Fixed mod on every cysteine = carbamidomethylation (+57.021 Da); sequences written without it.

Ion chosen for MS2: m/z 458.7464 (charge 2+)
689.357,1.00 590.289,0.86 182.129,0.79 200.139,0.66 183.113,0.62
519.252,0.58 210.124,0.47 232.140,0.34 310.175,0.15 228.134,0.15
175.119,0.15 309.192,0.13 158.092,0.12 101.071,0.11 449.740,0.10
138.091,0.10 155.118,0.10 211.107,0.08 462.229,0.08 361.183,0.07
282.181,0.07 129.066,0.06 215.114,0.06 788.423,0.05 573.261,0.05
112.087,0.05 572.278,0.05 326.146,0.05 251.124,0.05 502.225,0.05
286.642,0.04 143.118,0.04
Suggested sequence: QVVAGTEGR
Chance of being right: 0.99
Modified residues: none; Elemental formula: C37H65N13O14; Precursor mass error: +0.9 ppm; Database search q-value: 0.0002; Neutral mass: 915.478 Da
Fragment matches:
101.071 a1
112.087 imm R-NH3
129.066 int(AG)
158.092 y1-NH3
175.119 y1
200.139 a2
210.124 b2-H2O
211.107 b2-NH3
215.114 y2-NH3
228.134 b2
232.140 y2
251.124 y5-H2O²⁺
286.642 y6-H2O²⁺
309.192 b3-H2O
310.175 b3-NH3
361.183 y3
449.740 prec-H2O²⁺
462.229 y4
502.225 y5-NH3
519.252 y5
572.278 y6-H2O
573.261 y6-NH3
590.289 y6
689.357 y7
788.423 y8

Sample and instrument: Sample source (organism): Synechococcus elongatus PCC 7942 = FACHB-805. Experimental condition: strain: PCC 7942; material: isolated thylakoid membranes; genotype: wild type; medium: BG11; treatment: growth light (40 µmol photons m-2 s-1); time: 14 days. Proteolysis: trypsin. Run on Q Exactive.